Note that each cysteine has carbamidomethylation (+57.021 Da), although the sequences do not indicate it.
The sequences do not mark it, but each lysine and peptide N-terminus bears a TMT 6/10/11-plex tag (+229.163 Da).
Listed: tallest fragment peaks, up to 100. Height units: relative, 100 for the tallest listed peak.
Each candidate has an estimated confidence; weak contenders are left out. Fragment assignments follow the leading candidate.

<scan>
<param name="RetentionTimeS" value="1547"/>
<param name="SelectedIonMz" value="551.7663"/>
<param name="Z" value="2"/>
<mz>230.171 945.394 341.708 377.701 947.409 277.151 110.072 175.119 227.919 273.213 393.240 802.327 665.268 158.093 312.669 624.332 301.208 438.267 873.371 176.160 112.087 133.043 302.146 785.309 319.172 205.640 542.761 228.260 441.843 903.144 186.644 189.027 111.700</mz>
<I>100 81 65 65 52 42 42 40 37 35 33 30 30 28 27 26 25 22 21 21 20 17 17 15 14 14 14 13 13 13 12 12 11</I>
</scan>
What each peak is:
175.119: y1
319.172: y3
665.268: y6
802.327: y7
301.208: b1
438.267: b2
624.332: b4
312.669: b4²⁺
158.093: y1-NH3
302.146: y3-NH3
273.213: a1
542.761: prec-H2O²⁺
110.072: immonium H
112.087: immonium R-NH3
133.043: immonium C(cam)
230.171: tag ion
Matches:
1. AHDACSGR (almost certain)
Modified residues: only the fixed ones
Monoisotopic mass: 1101.5188 Da
Precursor error: -0.7 ppm
Explained intensity: 48%
Cleavages seen: 5 of 7
Observed mass: 1101.518 Da
Residues the ladder does not order: D3-A4, S6-G7

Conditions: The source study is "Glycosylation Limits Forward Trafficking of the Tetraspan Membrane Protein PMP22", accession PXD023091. Derived from Homo sapiens. Conditions of this sample: strain: HEK293; material: cell lysate; treatment: anti-myc co-immunoprecipitation (PMP22 bait); extract: anti-myc immunoprecipitate; method: TMT 6-plex, MudPIT LC-MS/MS. Digested with trypsin. Fragmentation type: HCD.